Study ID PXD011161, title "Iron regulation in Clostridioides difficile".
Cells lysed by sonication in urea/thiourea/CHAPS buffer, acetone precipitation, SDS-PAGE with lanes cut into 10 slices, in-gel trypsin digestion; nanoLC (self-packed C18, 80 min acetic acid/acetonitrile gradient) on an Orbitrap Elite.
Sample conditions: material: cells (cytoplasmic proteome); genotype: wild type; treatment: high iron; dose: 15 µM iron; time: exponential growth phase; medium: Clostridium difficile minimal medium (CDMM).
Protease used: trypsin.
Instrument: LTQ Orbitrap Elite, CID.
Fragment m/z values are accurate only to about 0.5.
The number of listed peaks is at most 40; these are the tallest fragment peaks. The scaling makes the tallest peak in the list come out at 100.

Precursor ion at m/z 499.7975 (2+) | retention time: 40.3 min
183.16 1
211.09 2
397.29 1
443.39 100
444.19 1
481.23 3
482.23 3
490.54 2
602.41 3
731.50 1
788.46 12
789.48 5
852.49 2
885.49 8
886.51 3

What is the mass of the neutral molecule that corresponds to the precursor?
The m/z less the proton mass (1.00728), all multiplied by 2, is 997.580 Da.

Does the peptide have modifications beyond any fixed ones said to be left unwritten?
No modification to report.

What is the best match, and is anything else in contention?
IPGEVISGVK
Confidence: very high

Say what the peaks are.
183.16 a2+; 397.29 b4+; 443.39 y9++; 602.41 y6+; 788.46 y8+; 789.48 y8+ 13C; 852.49 b9+; 885.49 y9+; 886.51 y9+ 13C

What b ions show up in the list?
b4 and b9.

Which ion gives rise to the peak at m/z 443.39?
Peak at m/z 443.39, assigned y9++: the last 9 residues (PGEVISGVK), charge 2+.